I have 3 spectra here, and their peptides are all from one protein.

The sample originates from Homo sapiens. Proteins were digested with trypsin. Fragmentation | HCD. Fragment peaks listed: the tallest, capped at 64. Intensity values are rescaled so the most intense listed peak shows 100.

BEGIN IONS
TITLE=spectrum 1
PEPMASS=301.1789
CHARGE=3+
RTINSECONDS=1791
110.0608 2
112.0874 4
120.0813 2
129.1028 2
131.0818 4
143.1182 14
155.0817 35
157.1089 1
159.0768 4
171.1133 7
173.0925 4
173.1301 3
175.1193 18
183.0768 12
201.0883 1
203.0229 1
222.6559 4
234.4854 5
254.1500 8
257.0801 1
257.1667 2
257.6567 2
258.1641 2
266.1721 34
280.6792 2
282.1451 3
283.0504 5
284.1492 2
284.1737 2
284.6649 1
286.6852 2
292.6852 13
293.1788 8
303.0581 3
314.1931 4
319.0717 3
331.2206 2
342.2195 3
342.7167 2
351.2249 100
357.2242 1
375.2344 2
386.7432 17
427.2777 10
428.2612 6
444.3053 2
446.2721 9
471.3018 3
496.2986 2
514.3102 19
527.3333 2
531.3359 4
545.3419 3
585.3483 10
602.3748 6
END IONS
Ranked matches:
1. EAVASLRR (confident)
What each peak is: y6^2 = 351.2249 | y4^2 = 266.1721 | y4-17 = 514.3102 | y1 = 175.1193 | y7^2 = 386.7432 | internal AV-28 = 143.1182 | y5-18^2 = 292.6852 | b2-18 = 183.0768 | y5-17 = 585.3483 | y3-17 = 427.2777 | y5-17^2 = 293.1788 | internal AV = 171.1133 | internal ASLR = 428.2612 | y5 = 602.3748 | y6^3 = 234.4854 | y4 = 531.3359 | y3^2 = 222.6559 | a2 = 173.0925 | Imm-R-17 = 112.0874 | y2-17 = 314.1931 | internal AS-28 = 131.0818 | internal AS = 159.0768 | y6-18^2 = 342.2195 | b3-18 = 282.1451 | y4-17^2 = 257.6567 | y7^3 = 258.1641 | y4-18^2 = 257.1667 | y3 = 444.3053 | y2 = 331.2206 | b2 = 201.0883 | internal SLR = 357.2242 | y1-18 = 157.1089

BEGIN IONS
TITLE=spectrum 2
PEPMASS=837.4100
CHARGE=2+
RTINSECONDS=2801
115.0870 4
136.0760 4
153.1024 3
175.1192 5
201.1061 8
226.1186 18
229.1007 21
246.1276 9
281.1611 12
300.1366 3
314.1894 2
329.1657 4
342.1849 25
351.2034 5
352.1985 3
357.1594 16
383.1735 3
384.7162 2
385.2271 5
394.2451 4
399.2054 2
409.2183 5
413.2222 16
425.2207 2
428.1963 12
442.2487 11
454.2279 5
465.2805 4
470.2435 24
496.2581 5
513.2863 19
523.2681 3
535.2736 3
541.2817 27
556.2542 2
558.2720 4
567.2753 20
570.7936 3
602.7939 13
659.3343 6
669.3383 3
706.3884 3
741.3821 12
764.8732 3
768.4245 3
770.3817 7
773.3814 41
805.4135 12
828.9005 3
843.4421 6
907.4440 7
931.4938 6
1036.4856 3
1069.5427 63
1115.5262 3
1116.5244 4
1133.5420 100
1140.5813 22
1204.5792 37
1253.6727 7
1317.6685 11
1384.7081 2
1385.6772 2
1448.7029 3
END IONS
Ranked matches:
1. GAPMLAPEHTLM[Oxidation]SFR (confident)
What each peak is: y9 = 1133.5420 | y9-64 = 1069.5427 | y13^2 = 773.3814 | y10 = 1204.5792 | b6 = 541.2817 | internal PML = 342.1849 | b5 = 470.2435 | y10-64 = 1140.5813 | internal PM = 229.1007 | y9^2 = 567.2753 | a6 = 513.2863 | b3 = 226.1186 | internal APML = 413.2222 | b4 = 357.1594 | y10^2 = 602.7939 | y13-64^2 = 741.3821 | precursor-64^2 = 805.4135 | y11 = 1317.6685 | a5 = 442.2487 | internal PM-28 = 201.1061 | y6 = 770.3817 | y11-64 = 1253.6727 | y7 = 907.4440 | y11^2 = 659.3343 | y7-64 = 843.4421 | y3 = 409.2183 | y1 = 175.1192 | y7^2 = 454.2279 | a4 = 329.1657 | y9-18^2 = 558.2720 | y9-17 = 1116.5244 | y8 = 1036.4856 | y10-64^2 = 570.7936 | b6-18 = 523.2681 | y9-64^2 = 535.2736 | y5 = 669.3383 | y9-18 = 1115.5262 | y13-17^2 = 764.8732 | y6-64 = 706.3884 | precursor-17^2 = 828.9005 | internal APM = 300.1366 | y12 = 1448.7029 | internal HTL = 352.1985 | y12-64 = 1384.7081 | y4 = 556.2542

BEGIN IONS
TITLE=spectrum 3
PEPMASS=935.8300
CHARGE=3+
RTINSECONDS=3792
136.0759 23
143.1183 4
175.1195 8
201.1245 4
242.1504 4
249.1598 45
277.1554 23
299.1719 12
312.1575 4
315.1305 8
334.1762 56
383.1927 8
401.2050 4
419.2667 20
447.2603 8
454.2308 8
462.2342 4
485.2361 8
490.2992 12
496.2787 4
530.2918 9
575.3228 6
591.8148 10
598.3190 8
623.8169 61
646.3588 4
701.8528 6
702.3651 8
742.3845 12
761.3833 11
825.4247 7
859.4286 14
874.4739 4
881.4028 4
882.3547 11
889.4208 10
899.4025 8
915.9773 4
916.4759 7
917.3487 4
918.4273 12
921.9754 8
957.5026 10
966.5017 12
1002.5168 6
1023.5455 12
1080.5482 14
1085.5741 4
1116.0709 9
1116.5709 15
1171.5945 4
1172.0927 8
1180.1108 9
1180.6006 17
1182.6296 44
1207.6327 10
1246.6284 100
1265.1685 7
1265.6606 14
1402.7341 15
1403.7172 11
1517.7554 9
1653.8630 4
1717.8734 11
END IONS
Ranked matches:
1. LYGLQADITISLDGVPFLM[Oxidation]HDTTLR (confident)
What each peak is: y10 = 1246.6284 | y10^2 = 623.8169 | b3 = 334.1762 | a2 = 249.1598 | y10-64 = 1182.6296 | b2 = 277.1554 | Imm-Y = 136.0759 | a4 = 419.2667 | y12 = 1402.7341 | y20^2 13C = 1116.5709 | y15^2 = 859.4286 | y23^2 13C = 1265.6606 | y19^2 = 1080.5482 | y4 = 490.2992 | y17^2 = 966.5017 | y6 = 742.3845 | internal GLQ = 299.1719 | y15 = 1717.8734 | b7 = 761.3833 | b13 = 1403.7172 | y7 = 889.4208 | b9-18 = 957.5026 | y10-64^2 = 591.8148 | y20^2 = 1116.0709 | y21^2 = 1180.1108 | y13 = 1517.7554 | y1 = 175.1195 | y21-17^2 13C = 1172.0927 | b4 = 447.2603 | internal QAD = 315.1305 | y7-64 = 825.4247 | y23^2 = 1265.1685 | y16^2 13C = 916.4759 | y8 = 1002.5168 | b5 = 575.3228 | y12^2 = 701.8528 | internal YGLQ = 462.2342 | y21-17^2 = 1171.5945 | b6 = 646.3588 | y9-64 = 1085.5741 | internal ADIT = 401.2050 | y16^2 = 915.9773 | internal LQ = 242.1504 | y15-64 = 1653.8630 | internal IS = 201.1245 | b8 = 874.4739

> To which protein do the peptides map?
Glycerophosphodiester phosphodiesterase domain-containing protein 5 (GDPD5, Q8WTR4).

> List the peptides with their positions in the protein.
GAPMLAPEHTLMSFR (235-249), LYGLQADITISLDGVPFLMHDTTLR (256-280), EAVASLRR (416-423).

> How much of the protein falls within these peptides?
The peptides include 48 of the 605 residues of the protein (8%).